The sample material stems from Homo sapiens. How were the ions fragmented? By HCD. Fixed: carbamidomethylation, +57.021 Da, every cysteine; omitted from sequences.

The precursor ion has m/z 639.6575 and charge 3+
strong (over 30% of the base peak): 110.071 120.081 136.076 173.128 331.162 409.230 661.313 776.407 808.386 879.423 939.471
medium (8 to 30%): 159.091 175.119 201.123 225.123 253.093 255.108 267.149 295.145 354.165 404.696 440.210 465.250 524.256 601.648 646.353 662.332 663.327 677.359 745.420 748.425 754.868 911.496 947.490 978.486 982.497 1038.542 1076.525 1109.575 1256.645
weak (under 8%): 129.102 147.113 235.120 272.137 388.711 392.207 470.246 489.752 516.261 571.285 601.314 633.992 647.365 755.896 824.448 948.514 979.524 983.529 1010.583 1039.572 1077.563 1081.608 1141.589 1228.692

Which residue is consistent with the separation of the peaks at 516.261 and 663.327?
Between the peaks lies a gap of 147.066, matching phenylalanine (F), for which the residue mass is 147.068.

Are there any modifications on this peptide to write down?
None.

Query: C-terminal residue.
Arginine, R.

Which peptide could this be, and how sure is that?
DRPFFLYVAFHDPHR
Certainty: 99%

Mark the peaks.
mz,ion
175.119,y1
409.230,y3
524.256,y4
661.313,y5
331.162,y5(2+)
808.386,y6
404.696,y6(2+)
879.423,y7
440.210,y7(2+)
978.486,y8
489.752,y8(2+)
571.285,y9(2+)
601.314,y14(3+)
272.137,b2
516.261,b4
663.327,b5
776.407,b6
388.711,b6(2+)
939.471,b7
470.246,b7(2+)
1038.542,b8
1109.575,b9
1256.645,b10
754.868,b12(2+)
392.207,y3-NH3
255.108,b2-NH3
235.120,internal PH
253.093,internal HD
267.149,internal FF-CO
295.145,internal FF
110.071,imm(H)
120.081,imm(F)
136.076,imm(Y)
601.648,y14(3+)+i